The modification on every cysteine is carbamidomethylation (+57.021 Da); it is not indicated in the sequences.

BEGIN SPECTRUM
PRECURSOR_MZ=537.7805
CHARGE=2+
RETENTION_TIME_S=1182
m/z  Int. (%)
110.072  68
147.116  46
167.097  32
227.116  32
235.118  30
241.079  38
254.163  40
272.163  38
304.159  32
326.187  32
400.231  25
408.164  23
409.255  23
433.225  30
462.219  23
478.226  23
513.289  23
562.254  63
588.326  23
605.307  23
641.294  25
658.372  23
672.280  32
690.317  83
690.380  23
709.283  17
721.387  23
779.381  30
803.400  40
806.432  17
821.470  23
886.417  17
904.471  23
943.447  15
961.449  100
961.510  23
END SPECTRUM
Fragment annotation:
- 272.16: b3
- 304.16: y2
- 562.25: y4
- 690.32: y5
- 803.40: y6
- 943.45: y8-H2O
Peptide: LGTLQEEER 0.90
Precursor mass error: +10.4 ppm
Share of listed intensity explained: 23%
Cleavages seen: 4 of 8
From protein: Centriolin (Cntrl, A2AL36)
Location: 2006-2014
Measured neutral mass: 1073.546 Da
Residues whose order the peaks leave open: L1-T3, E8-R9

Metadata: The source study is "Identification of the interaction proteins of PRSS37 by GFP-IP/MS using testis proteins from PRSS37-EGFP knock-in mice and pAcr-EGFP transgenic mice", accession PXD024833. Source species: Mus musculus. Experimental condition: material: testis; genotype: PRSS37-EGFP knock-in heterozygous; extract: anti-GFP immunoprecipitation. The digest was prepared with trypsin. The instrument used was TripleTOF 5600.